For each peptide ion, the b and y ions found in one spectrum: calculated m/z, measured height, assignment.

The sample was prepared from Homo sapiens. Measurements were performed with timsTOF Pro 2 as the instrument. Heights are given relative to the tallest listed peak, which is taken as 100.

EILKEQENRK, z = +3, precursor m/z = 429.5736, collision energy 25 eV
1. 303.214 : 35 <y2>
2. 337.683 : 24 <y5^2>
3. 402.204 : 42 <y6^2>
4. 417.257 : 70 <y3>
5. 466.251 : 98 <y7^2>
6. 522.793 : 100 <y8^2>
7. 546.299 : 33 <y4>
8. 570.804 : 26 <b9^2>
9. 579.336 : 16 <y9^2>
10. 674.358 : 46 <y5>
11. 803.401 : 83 <y6>
12. 931.496 : 32 <y7>

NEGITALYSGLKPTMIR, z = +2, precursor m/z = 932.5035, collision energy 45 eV
1. 244.093 : 80 <b2>
2. 301.114 : 100 <b3>
3. 414.198 : 92 <b4>
4. 515.246 : 60 <b5>
5. 520.291 : 25 <y4>
6. 586.283 : 77 <b6>
7. 617.344 : 70 <y5>
8. 699.367 : 51 <b7>
9. 745.439 : 29 <y6>
10. 858.523 : 24 <y7>
11. 915.544 : 43 <y8>
12. 949.463 : 57 <b9>
13. 1002.576 : 72 <y9>
14. 1119.568 : 27 <b11>
15. 1165.640 : 45 <y10>
16. 1278.724 : 41 <y11>
17. 1349.761 : 14 <y12>
18. 1450.809 : 12 <y13>
19. 1620.914 : 13 <y15>

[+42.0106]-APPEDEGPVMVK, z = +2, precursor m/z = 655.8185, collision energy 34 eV
1. 437.203 : 18 <b4>
2. 573.343 : 93 <y5>
3. 874.434 : 68 <y8>
4. 1003.477 : 100 <y9>
5. 1100.529 : 88 <y10>
6. 1164.524 : 44 <b11>

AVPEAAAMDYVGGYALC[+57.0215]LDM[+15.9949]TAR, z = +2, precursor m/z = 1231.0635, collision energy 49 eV
1. 539.282 : 14 <b6>
2. 610.320 : 100 <b7>
3. 741.360 : 13 <b8>
4. 1019.450 : 14 <b10>
5. 1118.519 : 27 <b11>
6. 1229.565 : 48 <y10>
7. 1395.625 : 58 <b14>
8. 1605.740 : 36 <y14>

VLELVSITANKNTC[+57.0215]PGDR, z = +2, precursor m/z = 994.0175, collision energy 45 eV
1. 342.202 : 100 <b3>
2. 444.220 : 56 <y4>
3. 455.286 : 84 <b4>
4. 554.355 : 19 <b5>
5. 604.251 : 32 <y5>
6. 641.387 : 100 <b6>
7. 705.298 : 84 <y6>
8. 754.471 : 60 <b7>
9. 819.341 : 17 <y7>
10. 855.519 : 49 <b8>
11. 947.436 : 13 <y8>
12. 1061.479 : 14 <y9>
13. 1132.516 : 42 <y10>
14. 1168.694 : 13 <b11>
15. 1233.564 : 66 <y11>
16. 1282.737 : 14 <b12>
17. 1433.680 : 70 <y13>
18. 1532.749 : 14 <y14>
19. 1543.815 : 17 <b14>
20. 1645.833 : 69 <y15>

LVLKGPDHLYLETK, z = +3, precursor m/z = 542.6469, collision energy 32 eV
1. 248.160 : 18 <y2>
2. 430.753 : 35 <b8^2>
3. 452.250 : 100 <y7^2>
4. 487.295 : 8 <b9^2>
5. 490.287 : 8 <y4>
6. 586.801 : 60 <y10^2>
7. 650.848 : 66 <y11^2>
8. 653.350 : 40 <y5>
9. 766.435 : 28 <y6>
10. 860.499 : 22 <b8>
11. 903.493 : 17 <y7>
12. 1018.520 : 10 <y8>
13. 1136.646 : 25 <b10>
14. 1172.595 : 9 <y10>